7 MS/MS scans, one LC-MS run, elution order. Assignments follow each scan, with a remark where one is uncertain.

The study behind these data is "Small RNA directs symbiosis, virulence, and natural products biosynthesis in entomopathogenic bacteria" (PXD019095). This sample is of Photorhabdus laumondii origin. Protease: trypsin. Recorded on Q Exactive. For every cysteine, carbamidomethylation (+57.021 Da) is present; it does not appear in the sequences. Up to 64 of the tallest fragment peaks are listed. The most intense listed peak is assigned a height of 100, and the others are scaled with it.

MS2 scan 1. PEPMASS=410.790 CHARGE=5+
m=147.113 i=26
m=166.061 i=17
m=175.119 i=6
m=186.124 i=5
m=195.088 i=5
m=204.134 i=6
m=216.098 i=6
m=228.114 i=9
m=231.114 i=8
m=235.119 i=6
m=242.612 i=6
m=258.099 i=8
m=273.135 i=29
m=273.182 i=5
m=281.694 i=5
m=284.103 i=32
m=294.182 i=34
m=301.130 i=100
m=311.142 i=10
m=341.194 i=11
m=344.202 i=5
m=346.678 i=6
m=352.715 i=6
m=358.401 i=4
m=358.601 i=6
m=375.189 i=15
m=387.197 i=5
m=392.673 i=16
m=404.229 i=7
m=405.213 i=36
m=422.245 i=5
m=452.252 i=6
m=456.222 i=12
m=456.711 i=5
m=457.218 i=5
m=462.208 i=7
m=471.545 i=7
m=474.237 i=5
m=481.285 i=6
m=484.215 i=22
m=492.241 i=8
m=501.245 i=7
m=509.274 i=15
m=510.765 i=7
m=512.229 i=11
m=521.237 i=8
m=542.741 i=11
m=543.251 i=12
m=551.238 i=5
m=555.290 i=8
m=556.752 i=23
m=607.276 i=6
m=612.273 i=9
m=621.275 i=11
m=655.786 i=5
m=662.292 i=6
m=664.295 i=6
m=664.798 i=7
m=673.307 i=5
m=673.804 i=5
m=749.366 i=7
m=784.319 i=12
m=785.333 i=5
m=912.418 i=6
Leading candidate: YHPDRN(deam)QGDKEAESQFK
Estimated confidence: 0.85
Runners-up: YHPDR(cit)NQGDKEAESQFK - 0.05
Explained intensity: 47%
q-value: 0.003
Peak assignments, taking the likeliest candidate: 147.113 is y1; 216.098 is internal SQ; 235.119 is internal HP; 273.135 is a2; 294.182 is y2; 301.130 is b2; 392.673 is b6++; 404.229 is y3-H2O; 405.213 is y3-NH3; 422.245 is y3; 457.218 is internal RN(deam)QG; 471.545 is b12+++; 484.215 is internal PDRN(deam); 492.241 is y4-NH3; 509.274 is y4; 612.273 is internal PDRN(deam)Q; 662.292 is b11-H2O++

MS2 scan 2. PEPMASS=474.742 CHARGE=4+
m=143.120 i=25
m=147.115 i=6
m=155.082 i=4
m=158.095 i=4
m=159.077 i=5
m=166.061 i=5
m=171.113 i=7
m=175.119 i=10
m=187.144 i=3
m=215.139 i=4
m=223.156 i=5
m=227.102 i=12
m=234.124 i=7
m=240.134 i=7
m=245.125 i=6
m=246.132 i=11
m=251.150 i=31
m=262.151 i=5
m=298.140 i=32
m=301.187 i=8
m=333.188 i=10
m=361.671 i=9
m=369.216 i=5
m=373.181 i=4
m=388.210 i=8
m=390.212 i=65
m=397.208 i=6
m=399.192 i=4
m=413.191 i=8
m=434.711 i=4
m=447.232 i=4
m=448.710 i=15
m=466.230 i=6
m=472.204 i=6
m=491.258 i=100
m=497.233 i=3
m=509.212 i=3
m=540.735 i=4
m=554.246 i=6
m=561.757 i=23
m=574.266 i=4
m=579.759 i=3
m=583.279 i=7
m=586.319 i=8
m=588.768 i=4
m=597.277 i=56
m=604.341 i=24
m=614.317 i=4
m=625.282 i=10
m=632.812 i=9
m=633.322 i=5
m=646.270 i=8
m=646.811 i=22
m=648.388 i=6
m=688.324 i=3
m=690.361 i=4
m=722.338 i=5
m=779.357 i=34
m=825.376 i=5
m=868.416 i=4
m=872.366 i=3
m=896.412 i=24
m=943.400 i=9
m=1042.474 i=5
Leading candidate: LHHAN(deam)NHAPEAVITGASR
Estimated confidence: 0.65
Runners-up: LHHANN(deam)HAPEAVITGASR - 0.30
Peak assignments, taking the likeliest candidate: 143.120 is internal AV-CO; 158.095 is y1-NH3; 159.077 is internal TG; 171.113 is internal AV; 175.119 is y1; 187.144 is internal IT-CO; 215.139 is internal IT; 223.156 is a2; 227.102 is internal PE; 245.125 is y2-NH3; 246.132 is y5++; 251.150 is b2; 262.151 is y2; 298.140 is internal APE; 333.188 is y3; 373.181 is y4-NH3; 388.210 is b3; 390.212 is y4; 397.208 is internal PEAV; 413.191 is b7++; 448.710 is b8++; 491.258 is y5; 497.233 is b9++; 561.757 is b10++; 588.768 is b11-NH3++; 597.277 is b11++; 604.341 is y6; 646.811 is b12++; 825.376 is b7; 868.416 is a8; 896.412 is b8

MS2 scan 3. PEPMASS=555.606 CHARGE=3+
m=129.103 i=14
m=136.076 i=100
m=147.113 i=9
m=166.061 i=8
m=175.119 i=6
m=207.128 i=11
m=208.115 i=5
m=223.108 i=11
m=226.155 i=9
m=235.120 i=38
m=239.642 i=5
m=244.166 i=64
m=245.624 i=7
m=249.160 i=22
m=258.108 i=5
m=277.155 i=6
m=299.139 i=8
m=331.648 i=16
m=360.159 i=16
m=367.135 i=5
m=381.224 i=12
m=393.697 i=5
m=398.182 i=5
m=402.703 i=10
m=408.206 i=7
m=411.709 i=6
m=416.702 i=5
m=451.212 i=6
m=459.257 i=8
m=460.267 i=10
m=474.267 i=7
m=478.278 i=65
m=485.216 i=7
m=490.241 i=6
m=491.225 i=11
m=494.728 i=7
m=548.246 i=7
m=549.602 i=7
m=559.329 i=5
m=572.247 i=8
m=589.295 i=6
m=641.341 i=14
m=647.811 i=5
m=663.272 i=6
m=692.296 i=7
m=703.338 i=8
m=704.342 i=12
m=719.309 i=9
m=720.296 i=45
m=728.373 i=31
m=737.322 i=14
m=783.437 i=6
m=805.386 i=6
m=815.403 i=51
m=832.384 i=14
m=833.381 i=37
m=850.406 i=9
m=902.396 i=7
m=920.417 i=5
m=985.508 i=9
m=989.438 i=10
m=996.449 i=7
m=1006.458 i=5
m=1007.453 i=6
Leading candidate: QEIHGN(deam)GLSSYPHPK
Estimated confidence: 0.95
Explained intensity: 77%
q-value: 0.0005
Peak assignments: 129.103 is y1-H2O; 136.076 is Imm-Y; 147.113 is y1; 207.128 is internal PH-CO; 226.155 is y2-H2O; 235.120 is internal PH; 239.642 is y4++; 244.166 is y2; 245.624 is b4-H2O++; 258.108 is b2; 331.648 is b6-H2O++; 360.159 is b7-H2O++; 367.135 is internal HGN(deam)G; 381.224 is y3; 398.182 is internal YPH; 408.206 is y7++; 416.702 is b8-H2O++; 451.212 is internal LSSY; 460.267 is y4-H2O; 478.278 is y4; 485.216 is internal SYPH; 490.241 is b4-H2O; 491.225 is b4-NH3; 548.246 is b5-NH3; 549.602 is prec-H2O+++; 641.341 is y5; 647.811 is y12++; 663.272 is b6-NH3; 719.309 is b7-H2O; 720.296 is b7-NH3; 728.373 is y6; 737.322 is b7; 815.403 is y7; 833.381 is b8-NH3; 850.406 is b8; 920.417 is b9-NH3; 985.508 is y9; 1006.458 is b10-H2O; 1007.453 is b10-H2O 13C

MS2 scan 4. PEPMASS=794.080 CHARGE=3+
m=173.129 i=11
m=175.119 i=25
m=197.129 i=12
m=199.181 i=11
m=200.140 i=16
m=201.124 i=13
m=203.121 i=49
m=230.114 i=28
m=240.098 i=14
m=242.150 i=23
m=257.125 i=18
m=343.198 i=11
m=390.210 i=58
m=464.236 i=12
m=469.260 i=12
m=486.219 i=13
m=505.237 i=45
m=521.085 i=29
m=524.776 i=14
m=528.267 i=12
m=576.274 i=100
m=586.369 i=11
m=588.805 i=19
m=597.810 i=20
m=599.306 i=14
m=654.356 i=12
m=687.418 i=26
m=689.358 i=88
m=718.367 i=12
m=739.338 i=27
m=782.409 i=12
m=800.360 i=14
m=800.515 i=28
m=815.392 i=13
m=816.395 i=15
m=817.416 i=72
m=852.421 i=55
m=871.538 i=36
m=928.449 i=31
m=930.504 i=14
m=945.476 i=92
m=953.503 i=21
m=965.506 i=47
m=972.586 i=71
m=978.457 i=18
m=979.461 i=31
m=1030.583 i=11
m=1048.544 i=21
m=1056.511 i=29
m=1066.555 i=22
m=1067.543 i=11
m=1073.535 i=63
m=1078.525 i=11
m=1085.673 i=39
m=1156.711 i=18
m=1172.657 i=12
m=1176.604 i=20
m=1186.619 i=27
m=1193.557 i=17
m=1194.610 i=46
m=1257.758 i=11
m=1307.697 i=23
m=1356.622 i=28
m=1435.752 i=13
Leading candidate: ISN(deam)AHSQLLTQLQQQLADSQR
Estimated confidence: 0.80
Runners-up: ISNAHSQ(deam)LLTQLQQQLADSQR - 0.15
Peak assignments, taking the likeliest candidate: 173.129 is a2; 175.119 is y1; 201.124 is b2; 230.114 is internal TQ; 242.150 is internal QL; 257.125 is internal QQ; 343.198 is internal LTQ; 390.210 is y3; 464.236 is y8-H2O++; 505.237 is y4; 524.776 is b10-H2O++; 528.267 is y9-H2O++; 576.274 is y5; 588.805 is b11-H2O++; 597.810 is b11++; 654.356 is b12++; 689.358 is y6; 739.338 is b7; 782.409 is b14++; 817.416 is y7; 852.421 is b8; 928.449 is y8-NH3; 945.476 is y8; 965.506 is b9; 1048.544 is b10-H2O; 1056.511 is y9-NH3; 1066.555 is b10; 1067.543 is b10 13C; 1073.535 is y9; 1176.604 is b11-H2O; 1186.619 is y10; 1194.610 is b11; 1307.697 is b12; 1435.752 is b13

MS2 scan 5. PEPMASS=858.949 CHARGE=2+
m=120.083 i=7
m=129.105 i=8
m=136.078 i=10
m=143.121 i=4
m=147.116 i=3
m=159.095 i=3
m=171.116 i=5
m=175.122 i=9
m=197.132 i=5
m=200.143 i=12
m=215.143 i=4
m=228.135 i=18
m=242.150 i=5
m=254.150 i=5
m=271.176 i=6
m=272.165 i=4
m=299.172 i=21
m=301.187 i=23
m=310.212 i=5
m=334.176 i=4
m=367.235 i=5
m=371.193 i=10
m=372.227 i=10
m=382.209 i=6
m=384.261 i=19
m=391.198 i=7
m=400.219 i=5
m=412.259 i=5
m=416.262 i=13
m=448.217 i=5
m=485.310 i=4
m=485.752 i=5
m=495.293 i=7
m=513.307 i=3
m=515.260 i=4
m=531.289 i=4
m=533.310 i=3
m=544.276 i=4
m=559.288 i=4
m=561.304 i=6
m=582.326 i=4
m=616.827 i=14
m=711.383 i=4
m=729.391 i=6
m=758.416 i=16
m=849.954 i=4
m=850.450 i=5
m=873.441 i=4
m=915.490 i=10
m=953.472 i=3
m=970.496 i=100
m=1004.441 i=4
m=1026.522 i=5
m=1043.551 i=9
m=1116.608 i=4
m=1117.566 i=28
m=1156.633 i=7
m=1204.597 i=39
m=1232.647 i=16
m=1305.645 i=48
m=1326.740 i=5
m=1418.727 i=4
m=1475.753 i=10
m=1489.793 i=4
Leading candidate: AGIGLTSFPN(deam)NLDQLR
Estimated confidence: 0.95
Explained intensity: 66%
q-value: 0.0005
Peak assignments: 120.083 is Imm-F; 143.121 is internal GI-CO; 171.116 is internal GI; 197.132 is internal LT-H2O; 200.143 is internal NL-CO; 215.143 is internal LT; 228.135 is internal NL; 242.150 is b3; 254.150 is internal GLT-H2O; 271.176 is y2-NH3; 272.165 is internal GLT; 299.172 is b4; 384.261 is a5; 412.259 is b5; 416.262 is y3; 485.310 is a6; 485.752 is y8++; 495.293 is b6-H2O; 513.307 is b6; 531.289 is y4; 559.288 is y9++; 582.326 is b7-H2O; 729.391 is b8-H2O; 758.416 is y6; 873.441 is y7; 953.472 is y8-NH3; 970.496 is y8; 1117.566 is y9; 1204.597 is y10; 1305.645 is y11; 1418.727 is y12; 1475.753 is y13

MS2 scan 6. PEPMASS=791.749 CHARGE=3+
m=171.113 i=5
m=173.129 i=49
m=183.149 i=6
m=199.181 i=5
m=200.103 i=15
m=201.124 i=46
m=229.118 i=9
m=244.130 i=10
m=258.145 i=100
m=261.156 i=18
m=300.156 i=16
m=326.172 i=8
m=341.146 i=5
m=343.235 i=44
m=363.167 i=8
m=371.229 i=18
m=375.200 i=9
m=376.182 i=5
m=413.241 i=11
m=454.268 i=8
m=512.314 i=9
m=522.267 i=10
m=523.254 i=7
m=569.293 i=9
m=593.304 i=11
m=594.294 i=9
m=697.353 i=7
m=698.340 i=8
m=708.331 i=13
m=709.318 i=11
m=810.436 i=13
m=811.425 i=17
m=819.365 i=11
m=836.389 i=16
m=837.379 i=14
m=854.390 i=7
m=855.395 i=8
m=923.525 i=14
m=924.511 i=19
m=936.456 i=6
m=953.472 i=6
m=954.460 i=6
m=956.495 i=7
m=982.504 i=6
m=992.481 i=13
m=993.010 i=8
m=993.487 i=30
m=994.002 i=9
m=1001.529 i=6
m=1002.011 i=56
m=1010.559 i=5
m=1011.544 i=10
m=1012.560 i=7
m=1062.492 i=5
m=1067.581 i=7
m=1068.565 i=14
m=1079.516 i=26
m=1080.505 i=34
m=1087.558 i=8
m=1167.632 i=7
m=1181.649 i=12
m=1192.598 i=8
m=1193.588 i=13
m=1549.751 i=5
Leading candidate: SLGIPLDKDQ(deam)LLSGVQDAFNNK
Estimated confidence: 0.65
Runners-up: SLGIPLDKDQLLSGVQDAFN(deam)NK - 0.15; SLGIPLDKDQLLSGVQ(deam)DAFNNK - 0.10
Peak assignments, taking the likeliest candidate: 171.113 is internal LG; 173.129 is a2; 201.124 is b2; 229.118 is internal LD; 244.130 is y2-NH3; 258.145 is b3; 261.156 is y2; 326.172 is internal PLD; 343.235 is a4; 371.229 is b4; 375.200 is y3; 454.268 is internal PLDK; 522.267 is y4; 569.293 is internal PLDKD; 593.304 is y5; 698.340 is internal PLDKDQ(deam); 708.331 is y6; 819.365 is y7-NH3; 836.389 is y7; 837.379 is y7 13C; 992.481 is y9; 993.010 is y18-H2O++; 993.487 is y18-NH3++; 994.002 is y18-NH3++ 13C; 1002.011 is y18++; 1062.492 is y10-NH3; 1068.565 is b10; 1079.516 is y10; 1080.505 is y10 13C; 1181.649 is b11; 1192.598 is y11; 1549.751 is y14

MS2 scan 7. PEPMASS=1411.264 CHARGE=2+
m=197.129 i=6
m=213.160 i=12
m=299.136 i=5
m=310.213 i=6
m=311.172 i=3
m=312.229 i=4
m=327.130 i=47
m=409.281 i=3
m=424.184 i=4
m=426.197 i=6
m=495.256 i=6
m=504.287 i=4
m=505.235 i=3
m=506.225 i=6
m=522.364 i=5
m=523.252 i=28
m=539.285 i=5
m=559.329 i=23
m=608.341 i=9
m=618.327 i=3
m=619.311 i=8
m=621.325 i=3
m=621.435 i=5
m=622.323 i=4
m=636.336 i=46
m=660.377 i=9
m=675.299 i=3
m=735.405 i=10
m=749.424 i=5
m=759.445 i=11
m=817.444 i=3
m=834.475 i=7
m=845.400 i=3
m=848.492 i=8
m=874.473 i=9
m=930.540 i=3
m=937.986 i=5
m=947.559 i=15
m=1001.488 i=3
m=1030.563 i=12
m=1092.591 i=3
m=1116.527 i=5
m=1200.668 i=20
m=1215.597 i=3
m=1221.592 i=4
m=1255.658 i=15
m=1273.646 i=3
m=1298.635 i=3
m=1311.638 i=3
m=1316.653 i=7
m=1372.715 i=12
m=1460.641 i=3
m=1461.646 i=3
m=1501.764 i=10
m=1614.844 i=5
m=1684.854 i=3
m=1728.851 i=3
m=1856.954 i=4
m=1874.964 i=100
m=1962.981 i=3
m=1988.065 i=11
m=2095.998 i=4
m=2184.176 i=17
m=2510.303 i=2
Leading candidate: LVVPN(deam)NPVIPYIEGDGIGVDVTPAMLK
Estimated confidence: 0.50
Runners-up: LVVPNN(deam)PVIPYIEGDGIGVDVTPAMLK - 0.45
Peak assignments, taking the likeliest candidate: 197.129 is internal VP; 213.160 is b2; 310.213 is internal PVI; 311.172 is internal NPV; 312.229 is b3; 327.130 is internal PN(deam)N; 409.281 is b4; 424.184 is internal PN(deam)NP; 426.197 is internal VPN(deam)N; 523.252 is internal PN(deam)NPV; 559.329 is y5; 621.325 is b6-NH3; 636.336 is internal PN(deam)NPVI; 660.377 is y6; 675.299 is internal PYIEGD; 735.405 is b7; 759.445 is y7; 817.444 is b8-NH3; 834.475 is b8; 874.473 is y8; 930.540 is b9-NH3; 937.986 is y18++; 947.559 is b9; 1030.563 is y10; 1092.591 is y21++; 1200.668 is y12; 1255.658 is y24++; 1372.715 is y14; 1501.764 is y15; 1614.844 is y16; 1856.954 is y18-H2O; 1874.964 is y18; 2184.176 is y21; 2510.303 is y24